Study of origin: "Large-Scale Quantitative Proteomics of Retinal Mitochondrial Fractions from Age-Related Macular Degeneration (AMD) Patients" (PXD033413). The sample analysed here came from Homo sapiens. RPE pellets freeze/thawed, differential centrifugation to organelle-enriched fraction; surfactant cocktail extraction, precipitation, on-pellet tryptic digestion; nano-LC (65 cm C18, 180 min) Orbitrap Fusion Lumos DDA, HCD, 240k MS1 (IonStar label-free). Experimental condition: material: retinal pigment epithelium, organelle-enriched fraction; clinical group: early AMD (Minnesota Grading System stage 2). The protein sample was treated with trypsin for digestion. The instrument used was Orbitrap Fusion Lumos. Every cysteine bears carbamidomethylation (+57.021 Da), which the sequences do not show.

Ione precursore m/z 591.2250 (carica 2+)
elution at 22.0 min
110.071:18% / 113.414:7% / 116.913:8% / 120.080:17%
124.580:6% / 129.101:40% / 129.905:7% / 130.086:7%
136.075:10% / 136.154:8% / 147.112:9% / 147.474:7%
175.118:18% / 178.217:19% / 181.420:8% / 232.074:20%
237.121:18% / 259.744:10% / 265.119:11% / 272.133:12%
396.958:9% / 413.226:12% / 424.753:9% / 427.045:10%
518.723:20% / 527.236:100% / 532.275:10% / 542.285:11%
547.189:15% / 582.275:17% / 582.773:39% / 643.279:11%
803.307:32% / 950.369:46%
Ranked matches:
  ACFCDDHTR [0.99]
Modified residues: only the fixed ones
Calculated mass: 1180.4390 Da
Backbone bonds with an ion: 5 of 8
Protein's organism: Homo sapiens
Stretches of unproven order: A1-C2, H7-T8
Peak annotations: imm(H) = 110.07, imm(F) = 120.08, y1 = 175.12, b2 = 232.07, y3 = 413.23, y8-17^2 = 547.19, y5 = 643.28, y6 = 803.31, y7 = 950.37